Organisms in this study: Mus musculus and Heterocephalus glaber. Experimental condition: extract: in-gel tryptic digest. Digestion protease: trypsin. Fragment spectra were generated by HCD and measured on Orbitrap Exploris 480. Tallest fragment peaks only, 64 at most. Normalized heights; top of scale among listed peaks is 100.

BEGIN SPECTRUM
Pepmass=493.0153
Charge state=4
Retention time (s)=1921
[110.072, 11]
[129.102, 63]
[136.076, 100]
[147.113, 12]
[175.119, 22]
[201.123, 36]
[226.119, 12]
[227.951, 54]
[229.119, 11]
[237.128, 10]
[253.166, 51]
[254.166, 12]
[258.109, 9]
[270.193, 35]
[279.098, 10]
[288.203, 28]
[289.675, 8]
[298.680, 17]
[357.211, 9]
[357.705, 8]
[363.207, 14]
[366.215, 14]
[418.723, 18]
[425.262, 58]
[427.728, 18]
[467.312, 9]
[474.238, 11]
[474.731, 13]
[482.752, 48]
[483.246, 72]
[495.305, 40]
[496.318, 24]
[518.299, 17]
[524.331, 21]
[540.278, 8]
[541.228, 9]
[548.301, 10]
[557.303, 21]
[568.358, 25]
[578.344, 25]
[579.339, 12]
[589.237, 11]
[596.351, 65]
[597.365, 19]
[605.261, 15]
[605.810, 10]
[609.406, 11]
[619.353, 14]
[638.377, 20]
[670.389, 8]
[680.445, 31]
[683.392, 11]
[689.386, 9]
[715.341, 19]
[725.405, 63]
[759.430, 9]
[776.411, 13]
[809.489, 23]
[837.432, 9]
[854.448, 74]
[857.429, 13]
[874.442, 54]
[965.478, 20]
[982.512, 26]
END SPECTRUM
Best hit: LRPQTYDLQESNVHLR
Probability correct: 90%
Runners-up: none
Explained intensity: 68% | Bond coverage: 13 of 15 | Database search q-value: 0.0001
Peak assignments: y1 (175.119) | y2 (288.203) | y3 (425.262) | y4 (524.331) | y5 (638.377) | y6 (725.405) | y6^2+ (363.207) | y7 (854.448) | y7^2+ (427.728) | y8 (982.512) | y9^2+ (548.301) | y10^2+ (605.810) | b2 (270.193) | b4 (495.305) | b5 (596.351) | b5^2+ (298.680) | b7 (874.442) | y7-18^2+ (418.723) | y8-17 (965.478) | y8-18^2+ (482.752) | y8-17^2+ (483.246) | b2-17 (253.166) | b5-18 (578.344) | b5-18^2+ (289.675) | a4 (467.312) | a5 (568.358) | int(DL-28) (201.123) | int(PQ) (226.119) | int(DL) (229.119) | int(QE) (258.109) | int(YD) (279.098) | int(PQTYD) (605.261) | immonium H (110.072) | immonium Y (136.076)